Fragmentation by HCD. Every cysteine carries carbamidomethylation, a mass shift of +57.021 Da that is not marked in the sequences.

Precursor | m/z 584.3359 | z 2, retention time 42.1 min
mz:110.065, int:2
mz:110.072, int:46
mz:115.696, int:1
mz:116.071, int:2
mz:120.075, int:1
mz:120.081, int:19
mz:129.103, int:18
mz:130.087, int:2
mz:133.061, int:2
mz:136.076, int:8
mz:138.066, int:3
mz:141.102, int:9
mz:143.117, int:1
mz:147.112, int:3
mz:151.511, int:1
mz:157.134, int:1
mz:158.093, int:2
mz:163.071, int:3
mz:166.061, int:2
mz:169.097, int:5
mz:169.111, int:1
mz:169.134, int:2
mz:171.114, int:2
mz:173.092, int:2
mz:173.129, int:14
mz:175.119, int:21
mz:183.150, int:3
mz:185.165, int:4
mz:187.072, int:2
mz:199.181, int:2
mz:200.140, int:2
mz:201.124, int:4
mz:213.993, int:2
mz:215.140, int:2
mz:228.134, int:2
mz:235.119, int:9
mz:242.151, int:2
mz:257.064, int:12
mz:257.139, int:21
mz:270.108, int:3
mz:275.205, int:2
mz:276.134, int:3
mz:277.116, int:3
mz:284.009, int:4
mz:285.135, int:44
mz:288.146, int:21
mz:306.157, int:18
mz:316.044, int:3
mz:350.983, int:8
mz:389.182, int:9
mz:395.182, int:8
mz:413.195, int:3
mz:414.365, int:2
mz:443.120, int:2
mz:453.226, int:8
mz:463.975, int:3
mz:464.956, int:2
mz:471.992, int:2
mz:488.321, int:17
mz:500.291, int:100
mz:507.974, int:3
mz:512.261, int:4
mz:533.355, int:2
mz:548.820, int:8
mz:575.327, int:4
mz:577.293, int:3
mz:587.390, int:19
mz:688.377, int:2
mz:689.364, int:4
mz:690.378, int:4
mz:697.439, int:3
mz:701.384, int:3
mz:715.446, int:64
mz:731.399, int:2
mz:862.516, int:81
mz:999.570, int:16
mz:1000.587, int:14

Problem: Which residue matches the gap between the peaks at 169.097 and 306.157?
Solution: A difference of 137.060 is observed; it matches histidine (H), residue mass 137.059.

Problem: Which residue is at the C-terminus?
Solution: Arginine, i.e. R.

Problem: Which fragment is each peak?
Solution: 175.119 -> y(1)+ +R, 488.321 -> y(4)+ +SLL, 587.390 -> y(5)+ +V, 715.446 -> y(6)+ +Q, 862.516 -> y(7)+ +F, 999.570 -> y(8)+ +H, 500.291 -> y(8)++, 548.820 -> y(9)++ +P, 169.097 -> b(2)+ +AP, 306.157 -> b(3)+ +H, 453.226 -> b(4)+ +F, 158.093 -> y(1)-NH3+, 697.439 -> y(6)-H2O+, 288.146 -> b(3)-H2O+, 141.102 -> a(2)+, 575.327 -> parent-H2O++, 173.129 -> internal SL-CO, 200.140 -> internal QV-CO, 201.124 -> internal SL, 228.134 -> internal QV, 235.119 -> internal PH, 257.139 -> internal HF-CO, 276.134 -> internal FQ, 285.135 -> internal HF, 413.195 -> internal HFQ, 512.261 -> internal HFQV, 110.072 -> immonium H, 120.081 -> immonium F

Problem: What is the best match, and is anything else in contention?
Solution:
* APHFQVSLLR (0.99)

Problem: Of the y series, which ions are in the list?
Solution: y1, y4, y5, y6, y7, y8 and y9.

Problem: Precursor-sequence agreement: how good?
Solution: The calculated m/z comes out at 584.3353, for an error of +1.0 ppm.

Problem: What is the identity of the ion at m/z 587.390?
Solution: For m/z 587.390, the assignment is y(5)+: the last 5 residues (VSLLR), charge 1+.

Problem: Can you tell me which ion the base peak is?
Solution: The peak at m/z 500.291 comes from y(8)++, that is, the last 8 residues (HFQVSLLR), charge 2+.